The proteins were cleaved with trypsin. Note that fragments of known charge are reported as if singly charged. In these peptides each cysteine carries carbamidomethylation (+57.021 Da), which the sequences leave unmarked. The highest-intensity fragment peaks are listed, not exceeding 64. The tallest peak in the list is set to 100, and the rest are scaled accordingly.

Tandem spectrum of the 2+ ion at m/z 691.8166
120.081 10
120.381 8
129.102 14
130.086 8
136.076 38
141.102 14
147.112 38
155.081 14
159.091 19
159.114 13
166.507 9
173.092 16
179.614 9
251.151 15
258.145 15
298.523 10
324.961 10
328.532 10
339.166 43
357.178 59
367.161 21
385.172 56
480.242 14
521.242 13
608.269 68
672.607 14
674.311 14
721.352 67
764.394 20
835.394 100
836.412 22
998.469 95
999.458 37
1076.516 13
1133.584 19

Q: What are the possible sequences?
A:
- (pyro)-QSSVYNLSNMEK (0.99)

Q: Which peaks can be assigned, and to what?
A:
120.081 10 unassigned
120.381 8 unassigned
129.102 14 y1-H2O
130.086 8 y1-NH3
136.076 38 imm. Y
141.102 14 unassigned
147.112 38 y1
155.081 14 unassigned
159.091 19 unassigned
159.114 13 unassigned
166.507 9 unassigned
173.092 16 unassigned
179.614 9 unassigned
251.151 15 unassigned
258.145 15 y2-H2O
298.523 10 unassigned
324.961 10 unassigned
328.532 10 unassigned
339.166 43 unassigned
357.178 59 a4
367.161 21 b4-H2O
385.172 56 b4
480.242 14 unassigned
521.242 13 y4
608.269 68 y5
672.607 14 unassigned
674.311 14 unassigned
721.352 67 y6
764.394 20 unassigned
835.394 100 y7
836.412 22 unassigned
998.469 95 unassigned
999.458 37 unassigned
1076.516 13 unassigned
1133.584 19 unassigned